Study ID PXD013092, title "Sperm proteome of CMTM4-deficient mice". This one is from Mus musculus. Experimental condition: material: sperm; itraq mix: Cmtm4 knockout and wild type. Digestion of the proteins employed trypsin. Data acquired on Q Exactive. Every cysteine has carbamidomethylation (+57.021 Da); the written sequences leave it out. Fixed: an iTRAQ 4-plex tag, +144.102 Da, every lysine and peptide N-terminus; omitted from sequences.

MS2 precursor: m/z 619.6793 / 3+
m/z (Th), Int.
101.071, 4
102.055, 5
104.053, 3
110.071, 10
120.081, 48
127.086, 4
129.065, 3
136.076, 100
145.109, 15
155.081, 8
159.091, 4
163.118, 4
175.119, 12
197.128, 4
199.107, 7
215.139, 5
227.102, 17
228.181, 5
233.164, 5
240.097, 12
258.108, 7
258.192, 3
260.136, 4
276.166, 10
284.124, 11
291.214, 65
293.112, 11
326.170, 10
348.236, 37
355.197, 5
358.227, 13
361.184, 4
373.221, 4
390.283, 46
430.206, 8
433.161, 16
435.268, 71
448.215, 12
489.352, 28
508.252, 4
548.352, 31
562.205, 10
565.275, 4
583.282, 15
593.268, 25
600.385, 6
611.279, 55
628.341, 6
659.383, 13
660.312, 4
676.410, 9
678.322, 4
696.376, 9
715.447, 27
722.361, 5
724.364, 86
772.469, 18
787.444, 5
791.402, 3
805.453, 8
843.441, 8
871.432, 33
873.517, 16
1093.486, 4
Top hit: DTSYLFITGPEVVK, near certain
Formula: C81[13C]6H137N17[15N]2O25
Calculated mass: 1856.0175 Da
Error: -0.8 ppm
Explained intensity: 67%
Bond coverage: 12 of 13
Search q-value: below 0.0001
Protein: Propionyl-CoA carboxylase beta chain, mitochondrial (Pccb, Q99MN9)
Location: 221-234
Organism: Mus musculus
Measured neutral mass: 1856.016 Da
Fragment assignments: 102.06: imm. E; 120.08: imm. F; 127.09: int GP-CO; 136.08: imm. Y; 145.11: intact tag; 155.08: int GP; 197.13: int IT-H2O; 199.11: int PE-CO; 215.14: int IT; 227.10: int PE; 260.14: b1; 284.12: int GPE; 291.21: y1; 326.17: int PEV; 358.23: y5++; 361.18: b2; 390.28: y2; 430.21: b3-H2O; 448.22: b3; 489.35: y3; 583.28: a4; 593.27: b4-H2O; 600.39: y4-H2O; 611.28: b4; 715.45: y5; 724.36: b5; 772.47: y6; 843.44: a6; 871.43: b6; 873.52: y7